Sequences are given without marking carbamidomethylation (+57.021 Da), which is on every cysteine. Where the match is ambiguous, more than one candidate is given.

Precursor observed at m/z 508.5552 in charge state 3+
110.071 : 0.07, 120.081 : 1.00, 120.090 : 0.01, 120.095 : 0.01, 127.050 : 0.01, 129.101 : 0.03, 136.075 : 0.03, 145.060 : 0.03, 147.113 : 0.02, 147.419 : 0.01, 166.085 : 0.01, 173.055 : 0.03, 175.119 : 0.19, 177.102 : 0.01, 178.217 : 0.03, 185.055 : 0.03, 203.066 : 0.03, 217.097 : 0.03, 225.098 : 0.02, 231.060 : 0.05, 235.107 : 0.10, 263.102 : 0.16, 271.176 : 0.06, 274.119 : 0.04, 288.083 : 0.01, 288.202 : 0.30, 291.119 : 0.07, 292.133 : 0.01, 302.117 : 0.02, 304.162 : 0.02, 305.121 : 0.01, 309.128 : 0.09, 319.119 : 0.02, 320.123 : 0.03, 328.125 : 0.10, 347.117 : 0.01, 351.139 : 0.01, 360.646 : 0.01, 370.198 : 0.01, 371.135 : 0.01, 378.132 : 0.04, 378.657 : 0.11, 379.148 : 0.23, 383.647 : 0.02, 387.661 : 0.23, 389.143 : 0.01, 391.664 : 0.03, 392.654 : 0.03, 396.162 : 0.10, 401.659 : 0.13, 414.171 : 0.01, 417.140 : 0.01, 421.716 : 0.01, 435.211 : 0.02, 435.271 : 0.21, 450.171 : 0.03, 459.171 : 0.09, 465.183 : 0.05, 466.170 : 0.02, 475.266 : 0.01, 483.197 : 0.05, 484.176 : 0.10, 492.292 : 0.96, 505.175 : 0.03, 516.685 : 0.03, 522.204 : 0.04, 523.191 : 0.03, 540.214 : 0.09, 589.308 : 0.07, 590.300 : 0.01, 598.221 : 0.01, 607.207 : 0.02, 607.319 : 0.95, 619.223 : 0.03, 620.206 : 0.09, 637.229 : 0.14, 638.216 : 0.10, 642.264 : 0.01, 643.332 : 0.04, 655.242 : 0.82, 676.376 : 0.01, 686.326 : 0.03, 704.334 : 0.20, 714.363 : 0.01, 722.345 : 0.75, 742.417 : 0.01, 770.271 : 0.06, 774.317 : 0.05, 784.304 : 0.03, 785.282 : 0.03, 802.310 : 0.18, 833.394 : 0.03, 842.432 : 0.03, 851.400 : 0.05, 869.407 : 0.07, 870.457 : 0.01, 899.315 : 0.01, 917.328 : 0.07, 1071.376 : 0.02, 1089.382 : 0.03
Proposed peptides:
1. GNHSSGDFDDGFLR, 0.99
PTMs: none; Elemental formula: C64H90N20O24; Theoretical neutral mass: 1522.6437 Da; Cleavages seen: 11 of 13; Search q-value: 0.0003; Measured neutral mass: 1522.644 Da; Residues whose order the peaks leave open: G1-H3
Fragment assignments: 120.08 -> imm. F | 492.29 -> y_4+ | 607.32 -> y_5+ | 655.24 -> b_7+ | 722.35 -> y_6+ | 288.20 -> y_2+ | 435.27 -> y_3+ | 704.33 -> y_6-H2O+ | 175.12 -> y_1+ | 802.31 -> b_8+ | 263.10 -> internal-DF | 637.23 -> b_7-H2O+ | 401.66 -> b_8++ | 235.11 -> internal-DF-CO | 396.16 -> b_4+ | 328.13 -> b_7++ | 638.22 -> b_7-NH3+ | 540.21 -> b_6+ | 309.13 -> b_3+ | 459.17 -> b_9++ | 589.31 -> y_5-H2O+ | 917.33 -> b_9+ | 110.07 -> imm. H | 869.41 -> y_7+ | 291.12 -> b_3-H2O+ | 271.18 -> y_2-NH3+ | 774.32 -> a_8+ | 483.20 -> b_5+ | 465.18 -> b_5-H2O+ | 851.40 -> y_7-H2O+ | 231.06 -> internal-DD | 378.13 -> internal-DFD | 522.20 -> b_6-H2O+ | 392.65 -> b_8-H2O++ | 784.30 -> b_8-H2O+ | 145.06 -> internal-SG | 1089.38 -> b_11+ | 173.06 -> internal-GD | 203.07 -> internal-DD-CO | 516.69 -> b_10++ | 523.19 -> b_6-NH3+ | 450.17 -> b_9-H2O++ | 320.12 -> internal-GDF | 785.28 -> b_8-NH3+ | 435.21 -> y_7++ | 304.16 -> y_5++ | 1071.38 -> b_11-H2O+ | 225.10 -> internal-HS | 319.12 -> b_7-H2O++ | 466.17 -> b_5-NH3+ | 475.27 -> y_4-NH3+ | 288.08 -> internal-DDG | 347.12 -> internal-SSGD | 127.05 -> internal-SG-H2O

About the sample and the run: Synthetic tryptic peptide pools, 1 h LC gradient, Orbitrap Fusion Lumos, DDA with HCD, ion trap CID, ETD fragmentation methods. Conditions of this sample: run type: standard; material: synthetic tryptic peptide pool. Fragmentation: HCD. These are synthetic peptides, not a digest.